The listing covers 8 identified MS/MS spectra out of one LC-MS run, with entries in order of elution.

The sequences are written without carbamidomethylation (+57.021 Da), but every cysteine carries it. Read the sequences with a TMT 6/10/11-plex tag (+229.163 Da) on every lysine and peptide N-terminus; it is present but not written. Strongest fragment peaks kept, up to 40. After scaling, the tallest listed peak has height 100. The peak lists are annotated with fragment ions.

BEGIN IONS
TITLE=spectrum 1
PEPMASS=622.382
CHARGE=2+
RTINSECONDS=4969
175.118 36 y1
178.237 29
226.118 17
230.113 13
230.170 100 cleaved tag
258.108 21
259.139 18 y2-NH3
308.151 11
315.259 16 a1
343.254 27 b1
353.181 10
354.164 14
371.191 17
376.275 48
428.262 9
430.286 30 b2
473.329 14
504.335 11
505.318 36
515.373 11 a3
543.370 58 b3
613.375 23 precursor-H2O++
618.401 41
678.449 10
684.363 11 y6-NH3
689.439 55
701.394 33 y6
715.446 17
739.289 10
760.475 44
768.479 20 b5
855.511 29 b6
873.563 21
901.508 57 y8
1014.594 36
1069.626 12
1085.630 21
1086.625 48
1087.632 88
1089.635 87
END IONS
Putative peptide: ISLPQSLTR - high, 99%

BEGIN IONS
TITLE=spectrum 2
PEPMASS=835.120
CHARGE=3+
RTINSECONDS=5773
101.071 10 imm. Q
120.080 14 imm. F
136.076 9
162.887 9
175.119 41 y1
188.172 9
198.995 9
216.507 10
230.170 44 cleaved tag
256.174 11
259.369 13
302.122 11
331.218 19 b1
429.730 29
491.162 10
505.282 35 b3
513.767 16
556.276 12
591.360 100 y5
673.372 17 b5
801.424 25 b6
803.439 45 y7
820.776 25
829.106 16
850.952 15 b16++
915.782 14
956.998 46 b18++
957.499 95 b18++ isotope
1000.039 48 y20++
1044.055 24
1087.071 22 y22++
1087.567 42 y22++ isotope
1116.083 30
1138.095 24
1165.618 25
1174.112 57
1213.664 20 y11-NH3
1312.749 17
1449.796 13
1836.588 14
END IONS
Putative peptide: TSSPAQGAGTSVSALRPDLGFVR - fairly high, 90%

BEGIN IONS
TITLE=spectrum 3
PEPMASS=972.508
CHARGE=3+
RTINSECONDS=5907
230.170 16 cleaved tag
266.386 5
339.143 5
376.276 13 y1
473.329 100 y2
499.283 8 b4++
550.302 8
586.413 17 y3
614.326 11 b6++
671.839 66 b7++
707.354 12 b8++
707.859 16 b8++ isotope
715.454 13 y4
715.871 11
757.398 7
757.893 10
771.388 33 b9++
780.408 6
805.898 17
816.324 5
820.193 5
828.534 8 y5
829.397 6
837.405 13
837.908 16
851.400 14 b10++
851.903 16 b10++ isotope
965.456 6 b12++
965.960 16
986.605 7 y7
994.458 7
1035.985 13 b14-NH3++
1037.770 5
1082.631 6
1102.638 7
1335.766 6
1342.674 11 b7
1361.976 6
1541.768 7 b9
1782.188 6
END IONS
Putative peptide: KCSYTEDAQCIDGTIEIPK - high, 99%

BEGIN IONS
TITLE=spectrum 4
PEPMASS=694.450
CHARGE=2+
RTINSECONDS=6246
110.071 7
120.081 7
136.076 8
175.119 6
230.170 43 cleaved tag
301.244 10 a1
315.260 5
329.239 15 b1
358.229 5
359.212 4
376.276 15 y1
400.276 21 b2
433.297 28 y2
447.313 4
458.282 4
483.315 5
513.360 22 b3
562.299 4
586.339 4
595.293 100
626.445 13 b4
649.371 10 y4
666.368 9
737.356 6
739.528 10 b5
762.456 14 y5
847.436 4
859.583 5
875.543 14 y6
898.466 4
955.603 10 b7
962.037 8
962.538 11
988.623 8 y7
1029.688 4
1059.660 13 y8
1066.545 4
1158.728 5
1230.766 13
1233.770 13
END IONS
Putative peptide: VAIIITDGK - high, 99%

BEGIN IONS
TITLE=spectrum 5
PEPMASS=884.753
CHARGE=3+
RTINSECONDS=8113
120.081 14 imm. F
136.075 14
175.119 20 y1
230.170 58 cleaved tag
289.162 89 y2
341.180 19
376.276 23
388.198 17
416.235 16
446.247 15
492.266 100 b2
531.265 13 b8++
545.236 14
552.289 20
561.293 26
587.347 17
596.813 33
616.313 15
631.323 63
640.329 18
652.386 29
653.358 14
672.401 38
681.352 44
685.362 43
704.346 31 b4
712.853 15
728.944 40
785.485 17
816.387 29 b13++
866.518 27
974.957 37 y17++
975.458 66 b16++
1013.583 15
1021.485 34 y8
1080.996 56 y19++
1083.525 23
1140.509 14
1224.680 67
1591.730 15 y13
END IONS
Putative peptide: FDPDGSGRPATWDNFGIWDNR - fairly high, 90%

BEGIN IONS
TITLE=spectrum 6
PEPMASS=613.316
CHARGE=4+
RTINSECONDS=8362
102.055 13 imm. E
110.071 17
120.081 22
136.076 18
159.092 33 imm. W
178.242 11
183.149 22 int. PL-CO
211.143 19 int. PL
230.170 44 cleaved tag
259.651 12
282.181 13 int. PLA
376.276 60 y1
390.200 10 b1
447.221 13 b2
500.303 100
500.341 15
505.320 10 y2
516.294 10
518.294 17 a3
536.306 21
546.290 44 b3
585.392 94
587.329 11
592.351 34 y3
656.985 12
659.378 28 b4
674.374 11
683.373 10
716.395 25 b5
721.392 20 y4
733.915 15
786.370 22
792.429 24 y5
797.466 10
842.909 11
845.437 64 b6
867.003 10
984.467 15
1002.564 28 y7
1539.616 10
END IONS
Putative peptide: CGVIGEIGCSWPLAESEK - high, 99%

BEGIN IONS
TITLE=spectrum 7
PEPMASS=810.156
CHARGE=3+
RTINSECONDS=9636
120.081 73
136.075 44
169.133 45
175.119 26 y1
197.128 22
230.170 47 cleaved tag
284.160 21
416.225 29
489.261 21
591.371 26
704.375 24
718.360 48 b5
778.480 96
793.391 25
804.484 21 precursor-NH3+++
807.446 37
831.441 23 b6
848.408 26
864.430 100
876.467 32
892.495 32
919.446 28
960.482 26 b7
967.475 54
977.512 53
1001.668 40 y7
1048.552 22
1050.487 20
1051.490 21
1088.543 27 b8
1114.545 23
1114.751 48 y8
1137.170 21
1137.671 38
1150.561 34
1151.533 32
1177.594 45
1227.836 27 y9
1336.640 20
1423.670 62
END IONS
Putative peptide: ETSGNLEQLLLAVVKSIR - fairly high, 90%
Probably co-isolated: TIFSECFYTMAMNELWR [z=3] - b3 = 591.37, b5 = 807.45, y6 = 848.41, y7 = 919.45, b6 = 967.48, y8 = 1050.49, b7 = 1114.55, y9 = 1151.53

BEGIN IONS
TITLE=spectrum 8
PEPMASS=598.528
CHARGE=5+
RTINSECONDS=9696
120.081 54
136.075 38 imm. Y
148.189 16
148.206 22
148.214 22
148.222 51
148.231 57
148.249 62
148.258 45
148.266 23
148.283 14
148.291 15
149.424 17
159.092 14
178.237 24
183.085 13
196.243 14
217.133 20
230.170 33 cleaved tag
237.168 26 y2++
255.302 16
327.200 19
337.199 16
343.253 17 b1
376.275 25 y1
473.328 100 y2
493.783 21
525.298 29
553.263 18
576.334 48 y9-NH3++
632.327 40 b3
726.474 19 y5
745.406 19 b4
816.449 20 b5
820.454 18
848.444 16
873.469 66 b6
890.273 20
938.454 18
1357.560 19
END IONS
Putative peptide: ICELAGLADEVASVYQSNLPGVPK - fairly high, 90%

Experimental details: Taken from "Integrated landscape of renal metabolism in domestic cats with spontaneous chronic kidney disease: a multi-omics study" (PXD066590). Sample source (organism): Felis catus. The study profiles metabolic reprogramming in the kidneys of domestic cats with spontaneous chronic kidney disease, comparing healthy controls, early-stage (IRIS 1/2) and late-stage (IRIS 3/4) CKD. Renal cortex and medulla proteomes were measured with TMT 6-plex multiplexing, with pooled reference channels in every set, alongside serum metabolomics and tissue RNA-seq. The sample: material: kidney medulla. The protease used was trypsin. Mass spectrometer: Orbitrap Fusion Lumos.